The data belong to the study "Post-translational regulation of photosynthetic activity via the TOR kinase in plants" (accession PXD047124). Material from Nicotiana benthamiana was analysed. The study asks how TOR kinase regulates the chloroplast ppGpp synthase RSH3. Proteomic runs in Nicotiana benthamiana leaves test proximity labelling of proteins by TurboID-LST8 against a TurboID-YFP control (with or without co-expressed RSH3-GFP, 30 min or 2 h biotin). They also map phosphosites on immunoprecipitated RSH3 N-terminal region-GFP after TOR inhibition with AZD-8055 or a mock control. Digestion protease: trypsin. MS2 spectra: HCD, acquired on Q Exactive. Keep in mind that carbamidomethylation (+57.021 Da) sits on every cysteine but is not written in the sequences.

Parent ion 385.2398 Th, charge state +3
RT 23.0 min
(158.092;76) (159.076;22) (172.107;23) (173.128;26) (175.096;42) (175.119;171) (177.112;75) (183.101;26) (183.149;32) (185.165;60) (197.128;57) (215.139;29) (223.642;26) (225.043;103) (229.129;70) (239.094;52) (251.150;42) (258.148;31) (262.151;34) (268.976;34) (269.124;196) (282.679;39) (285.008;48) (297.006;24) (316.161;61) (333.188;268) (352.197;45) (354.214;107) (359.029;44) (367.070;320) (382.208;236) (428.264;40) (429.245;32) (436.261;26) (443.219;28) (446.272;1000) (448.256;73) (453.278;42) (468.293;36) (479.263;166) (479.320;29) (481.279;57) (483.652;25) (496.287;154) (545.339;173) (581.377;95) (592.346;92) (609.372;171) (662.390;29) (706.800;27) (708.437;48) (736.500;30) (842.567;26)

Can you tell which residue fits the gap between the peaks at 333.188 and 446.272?
Taking the difference yields 113.084, in agreement with leucine or isoleucine (L/I), residue mass 113.084.

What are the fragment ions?
y1 175.119; y3 333.188; y4 446.272; y4^2 223.642; y5 545.339; b5 496.287; b6 609.372; b7 708.437; y1-NH3 158.092; y2-NH3 229.129; y3-NH3 316.161; y4-H2O 428.264; y4-NH3 429.245; b5-NH3 479.263; b6-NH3 592.346; a5 468.293; a6 581.377; internal SA 159.076; internal VP 197.128; internal PGN 269.124; internal PGNL 382.208; internal PGNLV 481.279

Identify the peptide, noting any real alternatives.
KVPGNLVISAR (99%)